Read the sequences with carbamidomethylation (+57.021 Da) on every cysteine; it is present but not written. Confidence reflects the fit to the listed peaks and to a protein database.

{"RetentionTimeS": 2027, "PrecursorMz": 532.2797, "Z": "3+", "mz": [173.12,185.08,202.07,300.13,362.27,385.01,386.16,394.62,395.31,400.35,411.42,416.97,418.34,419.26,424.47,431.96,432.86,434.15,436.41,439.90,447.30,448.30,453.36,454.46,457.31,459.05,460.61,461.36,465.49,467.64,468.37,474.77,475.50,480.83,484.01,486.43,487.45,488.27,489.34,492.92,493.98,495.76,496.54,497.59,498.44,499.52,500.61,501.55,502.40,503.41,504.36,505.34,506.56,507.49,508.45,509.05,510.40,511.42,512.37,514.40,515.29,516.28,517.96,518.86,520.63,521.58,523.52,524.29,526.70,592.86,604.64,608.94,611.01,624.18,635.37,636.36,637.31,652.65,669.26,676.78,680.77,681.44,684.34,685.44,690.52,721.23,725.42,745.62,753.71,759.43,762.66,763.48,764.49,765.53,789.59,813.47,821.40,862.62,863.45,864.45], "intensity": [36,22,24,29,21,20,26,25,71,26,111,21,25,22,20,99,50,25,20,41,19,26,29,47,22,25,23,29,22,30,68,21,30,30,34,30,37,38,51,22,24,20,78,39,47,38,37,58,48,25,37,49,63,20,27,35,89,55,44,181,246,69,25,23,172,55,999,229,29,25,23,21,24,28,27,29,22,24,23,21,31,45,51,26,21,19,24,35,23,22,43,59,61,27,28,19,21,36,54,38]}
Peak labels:
m/z 411.42: y8(2+)
Putative peptide: ETGLAMAVGSTHAALR[Label:13C(6)15N(4)]
Match confidence: 0.30
Next best: another sequence or form, probability 0.70
Neutral mass: 1593.817 Da

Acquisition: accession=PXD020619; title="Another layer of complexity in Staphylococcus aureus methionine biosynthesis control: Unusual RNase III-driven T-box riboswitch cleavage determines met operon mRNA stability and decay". The sample was sourced from Staphylococcus aureus subsp. aureus str. Newman. The protein sample was treated with trypsin for digestion. Fragmented using CID. Fragment m/z values are accurate only to about 0.5.